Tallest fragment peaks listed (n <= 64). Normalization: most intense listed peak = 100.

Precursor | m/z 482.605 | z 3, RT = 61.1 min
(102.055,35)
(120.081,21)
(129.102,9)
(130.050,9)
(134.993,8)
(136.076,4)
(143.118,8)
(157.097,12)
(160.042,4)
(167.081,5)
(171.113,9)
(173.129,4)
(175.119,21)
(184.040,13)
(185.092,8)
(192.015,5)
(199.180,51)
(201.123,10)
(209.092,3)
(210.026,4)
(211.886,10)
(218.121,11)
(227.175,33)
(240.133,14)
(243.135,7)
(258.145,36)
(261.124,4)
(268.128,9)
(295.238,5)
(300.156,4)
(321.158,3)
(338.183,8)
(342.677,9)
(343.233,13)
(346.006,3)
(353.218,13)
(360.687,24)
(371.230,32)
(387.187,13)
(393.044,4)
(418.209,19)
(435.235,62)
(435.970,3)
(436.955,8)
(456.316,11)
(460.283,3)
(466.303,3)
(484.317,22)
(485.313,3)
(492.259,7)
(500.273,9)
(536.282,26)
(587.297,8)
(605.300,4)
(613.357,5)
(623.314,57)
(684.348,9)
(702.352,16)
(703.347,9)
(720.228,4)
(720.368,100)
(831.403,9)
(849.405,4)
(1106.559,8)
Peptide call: ILISGLEPSTPYR [0.99]
PTMs: none
Monoisotopic mass: 1444.7926 Da
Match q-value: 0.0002
Fragment matches:
* 175.119 = y1
* 338.183 = y2
* 435.235 = y3
* 218.121 = y3 2+
* 536.282 = y4
* 623.314 = y5
* 720.368 = y6
* 360.687 = y6 2+
* 849.405 = y7
* 227.175 = b2
* 484.317 = b5
* 321.158 = y2-NH3
* 418.209 = y3-NH3
* 605.300 = y5-H2O
* 702.352 = y6-H2O
* 703.347 = y6-NH3
* 831.403 = y7-H2O
* 466.303 = b5-H2O
* 199.180 = a2
* 456.316 = a5
* 143.118 = int. GL-CO
* 157.097 = int. PS-CO
* 167.081 = int. PS-H2O
* 171.113 = int. GL
* 173.129 = int. IS-CO
* 185.092 = int. PS
* 201.123 = int. IS
* 240.133 = int. ISG-H2O
* 243.135 = int. LE
* 258.145 = int. ISG
* 261.124 = int. PY
* 300.156 = int. GLE
* 371.230 = int. LISG
* 387.187 = int. SGLE
* 102.055 = imm E
* 136.076 = imm Y

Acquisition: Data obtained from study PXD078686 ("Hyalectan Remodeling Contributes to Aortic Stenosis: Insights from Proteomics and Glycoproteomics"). The sample derives from Homo sapiens. Recorded for this sample: material: aortic valve leaflet; extract: 4 M guanidine hydrochloride extract (core matrisome), deglycosylated. Cleaved with trypsin. Run on Q Exactive HF, fragmented with HCD.